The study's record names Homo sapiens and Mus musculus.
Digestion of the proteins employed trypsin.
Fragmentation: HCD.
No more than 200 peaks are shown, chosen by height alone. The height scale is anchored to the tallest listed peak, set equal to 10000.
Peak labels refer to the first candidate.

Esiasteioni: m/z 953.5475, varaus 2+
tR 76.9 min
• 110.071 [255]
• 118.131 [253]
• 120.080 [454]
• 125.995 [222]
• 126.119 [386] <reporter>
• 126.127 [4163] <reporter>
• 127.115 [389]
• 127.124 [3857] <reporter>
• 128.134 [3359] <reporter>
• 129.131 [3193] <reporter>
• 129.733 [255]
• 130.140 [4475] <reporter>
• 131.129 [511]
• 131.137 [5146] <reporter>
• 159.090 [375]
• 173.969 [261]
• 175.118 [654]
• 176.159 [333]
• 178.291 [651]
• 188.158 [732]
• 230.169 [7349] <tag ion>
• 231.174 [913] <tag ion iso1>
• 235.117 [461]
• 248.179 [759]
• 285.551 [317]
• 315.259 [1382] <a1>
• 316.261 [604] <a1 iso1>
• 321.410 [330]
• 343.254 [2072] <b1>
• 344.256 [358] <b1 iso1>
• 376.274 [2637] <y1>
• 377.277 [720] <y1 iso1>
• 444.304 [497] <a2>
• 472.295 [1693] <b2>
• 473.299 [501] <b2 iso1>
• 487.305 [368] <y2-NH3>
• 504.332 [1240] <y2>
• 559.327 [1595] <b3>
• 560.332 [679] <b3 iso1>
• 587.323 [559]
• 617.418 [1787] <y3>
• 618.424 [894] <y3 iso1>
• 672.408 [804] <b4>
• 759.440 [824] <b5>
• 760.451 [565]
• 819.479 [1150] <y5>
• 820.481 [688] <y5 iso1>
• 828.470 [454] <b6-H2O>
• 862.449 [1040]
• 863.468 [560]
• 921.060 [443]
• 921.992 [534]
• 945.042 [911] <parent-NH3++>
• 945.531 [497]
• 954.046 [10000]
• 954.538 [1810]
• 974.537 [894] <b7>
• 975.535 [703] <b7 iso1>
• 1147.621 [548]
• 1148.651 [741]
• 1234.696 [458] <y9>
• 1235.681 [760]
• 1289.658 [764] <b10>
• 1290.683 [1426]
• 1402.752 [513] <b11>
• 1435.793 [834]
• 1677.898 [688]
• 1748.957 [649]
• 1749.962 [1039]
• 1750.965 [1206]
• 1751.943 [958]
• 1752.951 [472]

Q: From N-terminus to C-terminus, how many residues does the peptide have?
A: Its length is 13 residues.

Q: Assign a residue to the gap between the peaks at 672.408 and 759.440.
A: A difference of 87.032 is observed; it matches serine (S), residue mass 87.032.

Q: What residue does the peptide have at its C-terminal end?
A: Residue: lysine (K).

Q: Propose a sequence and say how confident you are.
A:
  (tmt)-IESLSSQLSN(deam)LQK(tmt), almost certain

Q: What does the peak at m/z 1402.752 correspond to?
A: m/z 1402.752 is b11: the first 11 residues (IESLSSQLSNL), charge 1+.

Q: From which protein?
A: Lamin-B1 (LMNB1, P20700, Homo sapiens), residues 300 to 312; it is shared, with other genes numbering 1.